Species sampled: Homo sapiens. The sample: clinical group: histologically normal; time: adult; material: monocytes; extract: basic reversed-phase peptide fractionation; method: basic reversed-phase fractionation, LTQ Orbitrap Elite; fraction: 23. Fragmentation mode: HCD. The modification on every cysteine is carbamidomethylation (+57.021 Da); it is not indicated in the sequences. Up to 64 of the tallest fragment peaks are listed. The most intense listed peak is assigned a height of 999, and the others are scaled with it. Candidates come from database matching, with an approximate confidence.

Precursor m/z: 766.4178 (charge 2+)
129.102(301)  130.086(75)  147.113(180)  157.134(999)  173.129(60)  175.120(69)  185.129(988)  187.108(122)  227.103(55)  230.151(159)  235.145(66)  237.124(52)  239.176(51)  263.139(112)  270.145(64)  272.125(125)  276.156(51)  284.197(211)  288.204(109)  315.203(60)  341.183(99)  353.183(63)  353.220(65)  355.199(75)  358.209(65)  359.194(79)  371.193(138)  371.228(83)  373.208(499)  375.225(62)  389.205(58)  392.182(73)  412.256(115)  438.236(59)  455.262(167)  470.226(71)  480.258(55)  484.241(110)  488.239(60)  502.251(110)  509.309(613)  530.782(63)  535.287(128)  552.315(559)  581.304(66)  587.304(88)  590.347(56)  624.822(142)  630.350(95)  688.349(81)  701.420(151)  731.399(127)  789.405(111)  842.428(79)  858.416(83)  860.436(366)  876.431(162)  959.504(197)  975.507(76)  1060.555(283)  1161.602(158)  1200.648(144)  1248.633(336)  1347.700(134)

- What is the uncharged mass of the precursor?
  Take the m/z, subtract 1.00728, multiply what remains by 2, and you get 1530.821 Da.

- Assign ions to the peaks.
  y1 +K	147.113
y2 +E	276.156
y3 +P	373.208
y4 +E	502.251
y5 +K	630.350
y6 +T	731.399
y7 +E	860.436
y8 +V	959.504
y8++	480.258
y9 +T	1060.555
y9++	530.782
y10 +T	1161.602
y10++	581.304
y11 +S	1248.633
y11++	624.822
y12 +V	1347.700
b2 +AI	185.129
b3 +V	284.197
b4 +S	371.228
y1-H2O	129.102
y1-NH3	130.086
y3-H2O	355.199
y4-H2O	484.241
y7-H2O	842.428
b4-H2O	353.220
a2	157.134
internal VS	187.108
internal EP	227.103
internal TK	230.151
internal ETK-H2O	341.183
internal ETK	359.194
internal VSTT	389.205
internal ETKE	488.239

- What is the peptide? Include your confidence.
  1) AIVSTTVETKEPEK, probability 0.99

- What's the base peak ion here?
  At m/z 157.134: a2, corresponding to the first 2 residues (AI), charge 1+, minus CO.